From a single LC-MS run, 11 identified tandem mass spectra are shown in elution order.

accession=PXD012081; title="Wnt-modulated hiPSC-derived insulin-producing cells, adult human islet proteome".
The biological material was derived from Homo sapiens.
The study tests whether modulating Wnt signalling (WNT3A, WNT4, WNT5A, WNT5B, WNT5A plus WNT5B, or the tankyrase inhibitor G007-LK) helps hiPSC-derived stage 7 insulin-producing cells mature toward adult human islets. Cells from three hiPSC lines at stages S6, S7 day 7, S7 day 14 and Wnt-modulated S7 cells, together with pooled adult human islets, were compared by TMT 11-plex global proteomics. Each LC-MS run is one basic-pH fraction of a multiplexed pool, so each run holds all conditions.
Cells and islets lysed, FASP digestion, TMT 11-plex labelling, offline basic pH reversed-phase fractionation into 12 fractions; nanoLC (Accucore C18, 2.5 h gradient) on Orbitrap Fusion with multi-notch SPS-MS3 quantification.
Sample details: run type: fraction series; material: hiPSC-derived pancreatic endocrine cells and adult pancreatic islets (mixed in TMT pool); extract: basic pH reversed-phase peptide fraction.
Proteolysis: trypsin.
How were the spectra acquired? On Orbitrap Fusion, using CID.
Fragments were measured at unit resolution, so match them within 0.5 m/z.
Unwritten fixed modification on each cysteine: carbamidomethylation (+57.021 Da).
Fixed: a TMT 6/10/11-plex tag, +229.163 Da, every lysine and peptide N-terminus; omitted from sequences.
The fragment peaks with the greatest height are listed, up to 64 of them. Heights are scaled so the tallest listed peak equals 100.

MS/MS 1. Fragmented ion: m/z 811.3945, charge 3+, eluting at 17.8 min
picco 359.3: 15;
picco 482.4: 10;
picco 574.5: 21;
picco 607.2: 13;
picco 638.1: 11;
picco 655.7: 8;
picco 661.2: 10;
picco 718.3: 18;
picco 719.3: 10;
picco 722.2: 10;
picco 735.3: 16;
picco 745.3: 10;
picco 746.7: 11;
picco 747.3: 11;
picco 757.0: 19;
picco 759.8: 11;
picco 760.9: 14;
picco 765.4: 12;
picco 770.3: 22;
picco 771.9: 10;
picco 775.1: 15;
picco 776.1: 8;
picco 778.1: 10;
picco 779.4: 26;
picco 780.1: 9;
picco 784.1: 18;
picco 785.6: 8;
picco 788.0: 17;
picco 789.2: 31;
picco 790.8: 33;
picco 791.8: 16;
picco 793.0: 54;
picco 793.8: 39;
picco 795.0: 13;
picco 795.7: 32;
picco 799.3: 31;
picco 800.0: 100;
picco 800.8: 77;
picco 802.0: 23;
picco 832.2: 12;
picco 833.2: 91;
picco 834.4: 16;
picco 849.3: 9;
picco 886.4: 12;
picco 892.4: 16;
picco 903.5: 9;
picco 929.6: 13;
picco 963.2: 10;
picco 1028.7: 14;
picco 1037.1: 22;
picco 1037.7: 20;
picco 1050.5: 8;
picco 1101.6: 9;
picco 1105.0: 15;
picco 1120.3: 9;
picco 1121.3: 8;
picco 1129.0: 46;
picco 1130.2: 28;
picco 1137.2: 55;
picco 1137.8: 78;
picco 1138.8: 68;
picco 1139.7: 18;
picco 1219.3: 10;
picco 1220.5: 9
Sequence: EGSASGDSGQNYSASSKGER (almost certain)
Backbone bonds with an ion: 8 of 19; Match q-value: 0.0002; Protein's organism: Homo sapiens; Measured neutral mass: 2431.162 Da
Labelled peaks: b1 (359.3) | y7(2+) (482.4) | b5 (661.2) | y4 or b6 (718.3) | b13(2+) (735.3) | y12(2+) (757.0) | y13(2+) (800.8) | b7 (833.2) | b7 M+1 (834.4) | y15(2+) (886.4) | y6 (892.4) | y19(2+) (1037.7) | y8 (1050.5) | b11 (1219.3) | b11 M+1 (1220.5)

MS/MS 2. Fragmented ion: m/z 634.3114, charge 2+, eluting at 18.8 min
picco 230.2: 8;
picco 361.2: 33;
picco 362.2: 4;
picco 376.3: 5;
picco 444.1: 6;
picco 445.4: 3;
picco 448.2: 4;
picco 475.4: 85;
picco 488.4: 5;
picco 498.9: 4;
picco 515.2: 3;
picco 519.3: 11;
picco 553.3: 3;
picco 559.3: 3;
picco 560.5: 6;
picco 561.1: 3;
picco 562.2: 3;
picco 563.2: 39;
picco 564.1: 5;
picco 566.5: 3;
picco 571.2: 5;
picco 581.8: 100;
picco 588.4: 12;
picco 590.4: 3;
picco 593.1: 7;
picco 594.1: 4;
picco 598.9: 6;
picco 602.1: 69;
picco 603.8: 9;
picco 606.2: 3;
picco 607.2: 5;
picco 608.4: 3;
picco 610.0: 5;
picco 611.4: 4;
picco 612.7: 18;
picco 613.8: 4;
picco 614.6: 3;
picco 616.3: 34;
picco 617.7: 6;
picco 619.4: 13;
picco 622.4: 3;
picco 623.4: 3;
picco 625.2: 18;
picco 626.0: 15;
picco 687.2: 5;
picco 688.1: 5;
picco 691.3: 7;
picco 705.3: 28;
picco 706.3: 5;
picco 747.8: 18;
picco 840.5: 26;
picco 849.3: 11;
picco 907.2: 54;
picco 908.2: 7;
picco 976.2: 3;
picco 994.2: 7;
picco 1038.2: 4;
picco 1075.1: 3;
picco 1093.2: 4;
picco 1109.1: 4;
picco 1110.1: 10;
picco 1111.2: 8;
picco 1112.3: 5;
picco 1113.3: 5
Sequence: MSDQTDSVR (almost certain)
Backbone bonds with an ion: 3 of 8; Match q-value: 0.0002; Protein's organism: Homo sapiens; Measured neutral mass: 1266.608 Da
Labelled peaks: y3 or b1 (361.2) | b2 (448.2) | b3 (563.2) | b3 M+1 (564.1) | prec-18(2+) (625.2) | y6-18 (687.2) | b4 (691.3) | y6 (705.3) | y6 M+1 (706.3) | y8 or b6 (907.2)

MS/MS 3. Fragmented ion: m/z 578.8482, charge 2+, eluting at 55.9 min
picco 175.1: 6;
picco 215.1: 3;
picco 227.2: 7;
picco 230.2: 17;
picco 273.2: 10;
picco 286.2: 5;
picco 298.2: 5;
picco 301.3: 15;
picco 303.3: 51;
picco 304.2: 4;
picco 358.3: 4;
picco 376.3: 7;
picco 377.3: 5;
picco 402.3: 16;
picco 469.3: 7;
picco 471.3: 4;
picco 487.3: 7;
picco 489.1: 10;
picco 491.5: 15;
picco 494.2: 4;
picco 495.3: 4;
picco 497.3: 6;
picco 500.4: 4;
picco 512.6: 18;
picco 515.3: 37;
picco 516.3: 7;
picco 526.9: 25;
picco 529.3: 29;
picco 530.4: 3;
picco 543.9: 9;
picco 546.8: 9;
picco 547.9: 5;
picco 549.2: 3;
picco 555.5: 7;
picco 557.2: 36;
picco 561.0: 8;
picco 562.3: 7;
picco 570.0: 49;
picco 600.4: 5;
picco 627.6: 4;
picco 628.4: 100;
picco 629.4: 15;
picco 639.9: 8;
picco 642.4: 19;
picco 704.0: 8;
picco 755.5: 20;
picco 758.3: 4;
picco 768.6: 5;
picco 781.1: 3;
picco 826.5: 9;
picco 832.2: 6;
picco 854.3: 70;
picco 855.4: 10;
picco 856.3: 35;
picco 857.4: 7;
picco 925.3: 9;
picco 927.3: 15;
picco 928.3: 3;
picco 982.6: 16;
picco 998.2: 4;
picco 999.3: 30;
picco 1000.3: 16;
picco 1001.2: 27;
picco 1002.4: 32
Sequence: ATLLPEAGR (almost certain)
Backbone bonds with an ion: 6 of 8; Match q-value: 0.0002; Protein's organism: Homo sapiens; Measured neutral mass: 1155.682 Da
Labelled peaks: y1 (175.1) | y2-17 (215.1) | a1 (273.2) | y3-17 (286.2) | b1 (301.3) | y3 (303.3) | b2 (402.3) | a3 (487.3) | b3-18 (497.3) | b3 (515.3) | b3 M+1 (516.3) | y5 (529.3) | y5 M+1 (530.4) | prec-18(2+) (570.0) | b4 (628.4) | b4 M+1 (629.4) | y6 (642.4) | y7 (755.5) | a6 (826.5) | y8 (856.3) | y8 M+1 (857.4) | b8 (982.6)

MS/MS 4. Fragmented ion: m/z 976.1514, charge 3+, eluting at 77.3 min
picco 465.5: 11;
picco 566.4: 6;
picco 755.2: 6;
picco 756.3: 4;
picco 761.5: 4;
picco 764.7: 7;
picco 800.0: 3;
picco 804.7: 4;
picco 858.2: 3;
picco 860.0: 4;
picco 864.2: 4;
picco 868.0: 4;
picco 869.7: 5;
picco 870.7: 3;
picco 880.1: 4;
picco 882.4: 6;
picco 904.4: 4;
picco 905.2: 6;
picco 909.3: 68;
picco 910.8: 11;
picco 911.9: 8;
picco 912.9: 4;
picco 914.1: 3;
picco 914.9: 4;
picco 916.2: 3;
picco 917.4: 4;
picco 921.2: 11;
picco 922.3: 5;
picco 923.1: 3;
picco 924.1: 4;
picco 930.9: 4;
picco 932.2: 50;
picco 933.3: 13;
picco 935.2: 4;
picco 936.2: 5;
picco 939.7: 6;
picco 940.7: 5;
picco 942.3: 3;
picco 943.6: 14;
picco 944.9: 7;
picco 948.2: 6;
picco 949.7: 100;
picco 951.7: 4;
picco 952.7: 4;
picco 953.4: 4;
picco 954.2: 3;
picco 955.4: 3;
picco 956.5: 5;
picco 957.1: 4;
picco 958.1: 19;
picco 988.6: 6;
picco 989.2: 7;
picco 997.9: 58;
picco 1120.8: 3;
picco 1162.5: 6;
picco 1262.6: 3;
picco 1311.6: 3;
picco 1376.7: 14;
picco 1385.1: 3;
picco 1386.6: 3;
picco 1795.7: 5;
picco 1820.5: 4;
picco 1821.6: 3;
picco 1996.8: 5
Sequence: ASLSQTDGPPAGSPGQDSDLRQELDR (highly likely)
Backbone bonds with an ion: 7 of 25; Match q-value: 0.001; Protein's organism: Homo sapiens; Measured neutral mass: 2925.432 Da
Labelled peaks: y7(2+) (465.5) | y9(2+) (566.4) | y17(2+) (921.2) | y19(2+) (997.9) | b23(2+) (1262.6) | b12 (1311.6) | b25(2+) (1376.7) | b17 (1795.7)

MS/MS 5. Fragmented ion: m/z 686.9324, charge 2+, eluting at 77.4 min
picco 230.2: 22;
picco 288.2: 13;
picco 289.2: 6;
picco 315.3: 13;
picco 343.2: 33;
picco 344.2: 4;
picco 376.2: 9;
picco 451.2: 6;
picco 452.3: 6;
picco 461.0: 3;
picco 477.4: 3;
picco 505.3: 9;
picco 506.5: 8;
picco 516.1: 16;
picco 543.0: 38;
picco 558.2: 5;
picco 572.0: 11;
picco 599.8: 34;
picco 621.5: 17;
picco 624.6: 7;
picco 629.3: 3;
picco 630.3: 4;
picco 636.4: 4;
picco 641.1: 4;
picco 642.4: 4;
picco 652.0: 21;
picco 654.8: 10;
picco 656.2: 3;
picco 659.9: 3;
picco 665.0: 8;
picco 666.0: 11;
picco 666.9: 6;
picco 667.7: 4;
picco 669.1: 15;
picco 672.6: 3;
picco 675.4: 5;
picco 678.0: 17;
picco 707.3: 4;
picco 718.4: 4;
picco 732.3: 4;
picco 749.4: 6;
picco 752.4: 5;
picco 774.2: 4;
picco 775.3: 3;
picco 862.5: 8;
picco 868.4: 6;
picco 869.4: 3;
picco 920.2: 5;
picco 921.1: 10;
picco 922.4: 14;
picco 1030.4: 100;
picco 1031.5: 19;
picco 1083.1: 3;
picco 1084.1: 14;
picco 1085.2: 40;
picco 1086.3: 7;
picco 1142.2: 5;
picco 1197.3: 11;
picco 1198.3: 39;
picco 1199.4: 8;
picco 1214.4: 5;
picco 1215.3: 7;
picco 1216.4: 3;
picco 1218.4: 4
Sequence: IPALQGSTK (almost certain)
Backbone bonds with an ion: 6 of 8; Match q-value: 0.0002; Protein's organism: Homo sapiens; Measured neutral mass: 1371.850 Da
Labelled peaks: a1 (315.3) | b1 (343.2) | y1 (376.2) | y2 (477.4) | y8(2+) (516.1) | y4 (621.5) | prec-18(2+) (678.0) | y5-17 (732.3) | y5 (749.4) | b5 (752.4) | y6 (862.5) | y8 (1030.4) | y8 M+1 (1031.5)

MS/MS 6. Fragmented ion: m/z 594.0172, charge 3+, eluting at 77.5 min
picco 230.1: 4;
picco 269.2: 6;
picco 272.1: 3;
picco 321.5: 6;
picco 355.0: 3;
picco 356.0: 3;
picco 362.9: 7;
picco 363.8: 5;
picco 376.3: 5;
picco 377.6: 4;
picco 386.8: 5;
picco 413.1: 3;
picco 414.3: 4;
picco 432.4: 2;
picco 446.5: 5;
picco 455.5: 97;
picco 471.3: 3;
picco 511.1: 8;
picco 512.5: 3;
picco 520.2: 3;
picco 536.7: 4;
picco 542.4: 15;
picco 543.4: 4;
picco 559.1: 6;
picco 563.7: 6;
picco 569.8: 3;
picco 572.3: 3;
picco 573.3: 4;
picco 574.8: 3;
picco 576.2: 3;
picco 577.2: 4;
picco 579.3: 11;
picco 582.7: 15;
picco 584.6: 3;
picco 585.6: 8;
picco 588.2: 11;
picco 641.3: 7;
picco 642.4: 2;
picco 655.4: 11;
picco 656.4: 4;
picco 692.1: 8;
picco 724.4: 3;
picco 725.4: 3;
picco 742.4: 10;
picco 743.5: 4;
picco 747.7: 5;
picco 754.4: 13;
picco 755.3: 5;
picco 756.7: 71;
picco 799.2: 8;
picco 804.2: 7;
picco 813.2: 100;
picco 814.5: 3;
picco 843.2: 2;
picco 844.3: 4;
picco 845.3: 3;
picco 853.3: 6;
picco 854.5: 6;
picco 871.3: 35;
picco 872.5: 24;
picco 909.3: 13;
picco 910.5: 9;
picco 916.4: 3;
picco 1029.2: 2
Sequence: ALQLSEPGKEIH (almost certain)
Backbone bonds with an ion: 7 of 11; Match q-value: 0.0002; Protein's organism: Homo sapiens; Measured neutral mass: 1779.030 Da
Labelled peaks: y2 (269.2) | b2 (414.3) | y6(2+) (455.5) | y7-18(2+) or y7-17(2+) (511.1) | b3 (542.4) | b3 M+1 (543.4) | prec-18(3+) (588.2) | b4 (655.4) | b4 M+1 (656.4) | b5-18 (724.4) | b5 (742.4) | b5 M+1 (743.5) | b10(2+) (756.7) | b11(2+) (813.2) | b6 (871.3) | y6 (909.3)

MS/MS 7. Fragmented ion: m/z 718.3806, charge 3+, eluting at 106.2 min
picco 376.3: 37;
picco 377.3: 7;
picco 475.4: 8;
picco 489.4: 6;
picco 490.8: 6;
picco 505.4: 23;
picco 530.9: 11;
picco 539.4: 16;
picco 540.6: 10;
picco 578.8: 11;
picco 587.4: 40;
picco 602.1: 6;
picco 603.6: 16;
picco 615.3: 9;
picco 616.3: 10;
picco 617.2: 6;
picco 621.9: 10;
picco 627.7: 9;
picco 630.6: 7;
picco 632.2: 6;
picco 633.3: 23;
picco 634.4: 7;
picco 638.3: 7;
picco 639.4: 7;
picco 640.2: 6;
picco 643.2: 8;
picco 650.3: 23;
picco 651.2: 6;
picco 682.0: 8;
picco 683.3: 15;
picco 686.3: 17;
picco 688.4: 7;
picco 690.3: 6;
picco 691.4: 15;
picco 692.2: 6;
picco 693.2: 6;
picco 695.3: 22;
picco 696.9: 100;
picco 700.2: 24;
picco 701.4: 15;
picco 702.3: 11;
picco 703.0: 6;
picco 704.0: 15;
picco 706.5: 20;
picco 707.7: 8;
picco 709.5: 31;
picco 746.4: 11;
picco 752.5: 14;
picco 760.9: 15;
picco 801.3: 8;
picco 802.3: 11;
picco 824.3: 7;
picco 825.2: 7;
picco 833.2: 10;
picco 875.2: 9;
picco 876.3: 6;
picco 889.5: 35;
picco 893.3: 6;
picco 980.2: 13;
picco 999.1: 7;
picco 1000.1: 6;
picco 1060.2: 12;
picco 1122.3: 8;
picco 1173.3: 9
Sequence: EGSFPQGQLSM[Oxidation]LQEK (almost certain)
Backbone bonds with an ion: 9 of 14; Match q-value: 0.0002; Protein's organism: Homo sapiens; Measured neutral mass: 2152.120 Da
Labelled peaks: y1 (376.3) | y1 M+1 (377.3) | y6(2+) (490.8) | y2 (505.4) | b8(2+) (530.9) | b9(2+) (587.4) | y3-18 (615.3) | y3-17 (616.3) | b10-18(2+) (621.9) | y3 (633.3) | y3 M+1 (634.4) | b4 (650.3) | b4 M+1 (651.2) | y10(2+) (704.0) | y4 (746.4) | y11(2+) (752.5) | b12(2+) (760.9) | b14(2+) (889.5) | y5 (893.3)

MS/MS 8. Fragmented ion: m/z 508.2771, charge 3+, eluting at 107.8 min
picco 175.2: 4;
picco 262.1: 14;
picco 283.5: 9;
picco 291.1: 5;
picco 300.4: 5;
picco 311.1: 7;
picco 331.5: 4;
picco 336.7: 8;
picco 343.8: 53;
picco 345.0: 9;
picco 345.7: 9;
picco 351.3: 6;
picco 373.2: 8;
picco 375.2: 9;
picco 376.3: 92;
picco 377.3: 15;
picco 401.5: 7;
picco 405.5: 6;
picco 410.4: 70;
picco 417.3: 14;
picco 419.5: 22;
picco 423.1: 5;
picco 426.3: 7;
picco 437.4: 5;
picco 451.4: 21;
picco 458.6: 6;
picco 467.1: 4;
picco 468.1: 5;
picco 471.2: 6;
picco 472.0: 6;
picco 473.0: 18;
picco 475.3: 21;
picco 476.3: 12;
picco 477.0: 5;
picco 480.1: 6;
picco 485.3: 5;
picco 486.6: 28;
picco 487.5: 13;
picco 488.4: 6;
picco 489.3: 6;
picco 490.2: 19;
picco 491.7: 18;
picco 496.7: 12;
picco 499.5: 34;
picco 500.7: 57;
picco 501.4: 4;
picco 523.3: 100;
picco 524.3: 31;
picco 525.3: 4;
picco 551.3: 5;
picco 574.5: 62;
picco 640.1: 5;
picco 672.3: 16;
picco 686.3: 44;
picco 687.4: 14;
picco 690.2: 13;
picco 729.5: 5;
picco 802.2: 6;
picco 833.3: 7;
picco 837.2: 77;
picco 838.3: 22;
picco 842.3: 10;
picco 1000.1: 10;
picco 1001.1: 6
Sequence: VNCSFYFK (highly likely)
Backbone bonds with an ion: 4 of 7; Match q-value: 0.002; Measured neutral mass: 1521.809 Da
Labelled peaks: y2(2+) (262.1) | b4-18(2+) (336.7) | y3(2+) (343.8) | b4(2+) (345.7) | y1 (376.3) | y1 M+1 (377.3) | b5-18(2+) (410.4) | y4(2+) (417.3) | b5(2+) (419.5) | b6-18(2+) (491.7) | b6(2+) (500.7) | y2 (523.3) | y2 M+1 (524.3) | b7(2+) (574.5) | b4-18 (672.3) | y3 (686.3) | y3 M+1 (687.4) | b4 (690.2) | y4 (833.3) | b5 (837.2) | b5 M+1 (838.3)

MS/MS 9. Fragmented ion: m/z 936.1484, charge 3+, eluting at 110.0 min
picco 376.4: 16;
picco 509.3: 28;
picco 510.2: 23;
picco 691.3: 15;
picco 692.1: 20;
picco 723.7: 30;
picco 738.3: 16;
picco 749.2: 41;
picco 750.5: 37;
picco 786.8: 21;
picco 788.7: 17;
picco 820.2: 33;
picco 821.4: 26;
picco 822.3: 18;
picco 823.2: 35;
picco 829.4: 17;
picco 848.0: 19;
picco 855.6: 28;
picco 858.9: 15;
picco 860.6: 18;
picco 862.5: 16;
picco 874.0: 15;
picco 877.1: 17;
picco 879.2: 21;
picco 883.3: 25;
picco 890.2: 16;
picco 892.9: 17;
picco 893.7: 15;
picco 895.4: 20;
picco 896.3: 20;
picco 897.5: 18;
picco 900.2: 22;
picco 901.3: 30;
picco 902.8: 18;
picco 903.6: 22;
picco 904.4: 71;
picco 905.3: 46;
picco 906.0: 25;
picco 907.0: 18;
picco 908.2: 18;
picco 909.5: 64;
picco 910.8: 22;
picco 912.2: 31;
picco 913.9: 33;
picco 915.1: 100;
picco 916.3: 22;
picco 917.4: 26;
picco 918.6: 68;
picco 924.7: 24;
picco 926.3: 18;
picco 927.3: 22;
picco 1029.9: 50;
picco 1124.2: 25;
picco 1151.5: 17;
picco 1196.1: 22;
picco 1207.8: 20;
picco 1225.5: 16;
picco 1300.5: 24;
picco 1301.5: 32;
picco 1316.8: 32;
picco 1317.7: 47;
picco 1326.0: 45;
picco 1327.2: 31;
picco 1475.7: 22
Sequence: EFQDAGEQVVSSPADVAEKADR (almost certain)
Backbone bonds with an ion: 10 of 21; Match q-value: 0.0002; Protein's organism: Homo sapiens; Measured neutral mass: 2805.423 Da
Labelled peaks: y7(2+) (509.3) | y12(2+) (738.3) | b4 (749.2) | b5 (820.2) | b6 (877.1) | b15(2+) (895.4) | y15(2+) (901.3) | y6 (918.6) | y18(2+) (1029.9) | y20(2+) (1151.5) | y10 (1300.5) | b21(2+) (1316.8)

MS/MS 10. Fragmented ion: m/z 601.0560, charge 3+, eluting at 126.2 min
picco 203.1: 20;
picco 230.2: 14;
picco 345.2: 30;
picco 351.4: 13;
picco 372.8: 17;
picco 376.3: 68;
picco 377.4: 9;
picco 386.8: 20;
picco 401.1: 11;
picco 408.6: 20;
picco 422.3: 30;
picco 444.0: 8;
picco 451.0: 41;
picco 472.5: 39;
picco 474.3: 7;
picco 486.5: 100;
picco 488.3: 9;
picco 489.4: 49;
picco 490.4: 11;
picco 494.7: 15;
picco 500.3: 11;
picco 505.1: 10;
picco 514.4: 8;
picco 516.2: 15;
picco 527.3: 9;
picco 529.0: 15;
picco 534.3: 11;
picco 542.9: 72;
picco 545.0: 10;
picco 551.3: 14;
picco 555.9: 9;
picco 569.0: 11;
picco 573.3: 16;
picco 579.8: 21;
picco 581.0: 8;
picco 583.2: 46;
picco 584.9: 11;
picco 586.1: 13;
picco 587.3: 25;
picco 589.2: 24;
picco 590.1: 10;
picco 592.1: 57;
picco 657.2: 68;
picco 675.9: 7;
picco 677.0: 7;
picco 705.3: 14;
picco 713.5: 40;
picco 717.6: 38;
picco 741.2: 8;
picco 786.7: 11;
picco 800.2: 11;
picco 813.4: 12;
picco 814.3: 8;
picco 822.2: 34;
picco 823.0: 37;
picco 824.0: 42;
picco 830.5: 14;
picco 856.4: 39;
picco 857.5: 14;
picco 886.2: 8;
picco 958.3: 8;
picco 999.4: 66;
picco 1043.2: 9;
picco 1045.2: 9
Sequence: KNAAGALDLLK (almost certain)
Backbone bonds with an ion: 9 of 10; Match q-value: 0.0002; Protein's organism: Homo sapiens; Measured neutral mass: 1800.146 Da
Labelled peaks: b2(2+) (351.4) | y1 (376.3) | y1 M+1 (377.4) | b3(2+) (386.8) | b4(2+) (422.3) | b5(2+) (451.0) | b6(2+) (486.5) | y2 (489.4) | y2 M+1 (490.4) | b7(2+) (542.9) | y9(2+) (551.3) | b1 (587.3) | b9(2+) (657.2) | b10(2+) (713.5) | y4 (717.6) | y5 (830.5)

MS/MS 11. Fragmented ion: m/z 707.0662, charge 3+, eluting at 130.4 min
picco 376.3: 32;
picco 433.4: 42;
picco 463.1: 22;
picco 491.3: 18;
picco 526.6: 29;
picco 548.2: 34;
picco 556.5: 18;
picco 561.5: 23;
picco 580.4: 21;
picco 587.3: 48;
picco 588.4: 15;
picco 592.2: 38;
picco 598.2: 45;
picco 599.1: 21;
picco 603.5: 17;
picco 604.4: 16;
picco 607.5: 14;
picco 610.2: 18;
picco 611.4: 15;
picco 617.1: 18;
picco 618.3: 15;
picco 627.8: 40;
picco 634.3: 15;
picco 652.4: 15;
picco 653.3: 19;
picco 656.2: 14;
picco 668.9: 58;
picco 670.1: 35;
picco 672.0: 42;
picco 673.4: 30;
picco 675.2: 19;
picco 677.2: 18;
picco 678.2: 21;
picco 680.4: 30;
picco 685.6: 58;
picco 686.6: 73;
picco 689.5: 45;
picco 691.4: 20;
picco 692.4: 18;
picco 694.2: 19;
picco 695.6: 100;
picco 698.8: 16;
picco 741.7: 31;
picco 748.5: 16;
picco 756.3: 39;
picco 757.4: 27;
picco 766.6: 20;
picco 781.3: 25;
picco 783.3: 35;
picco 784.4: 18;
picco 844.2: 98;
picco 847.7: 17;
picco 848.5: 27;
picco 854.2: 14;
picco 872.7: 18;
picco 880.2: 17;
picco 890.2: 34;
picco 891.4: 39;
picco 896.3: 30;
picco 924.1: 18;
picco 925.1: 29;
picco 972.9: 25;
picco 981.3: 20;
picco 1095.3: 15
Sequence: QTQPVLQSQVENLLHR (highly likely)
Backbone bonds with an ion: 9 of 15; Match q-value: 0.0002; Protein's organism: Homo sapiens; Measured neutral mass: 2118.177 Da
Labelled peaks: y9(2+) (548.2) | b8(2+) (556.5) | b3 (587.3) | b3 M+1 (588.4) | y5-18 (634.3) | y5 (652.4) | y11(2+) (668.9) | y6 (781.3) | b5 (783.3) | b5 M+1 (784.4) | y7 (880.2) | b6 (896.3) | b15(2+) (972.9)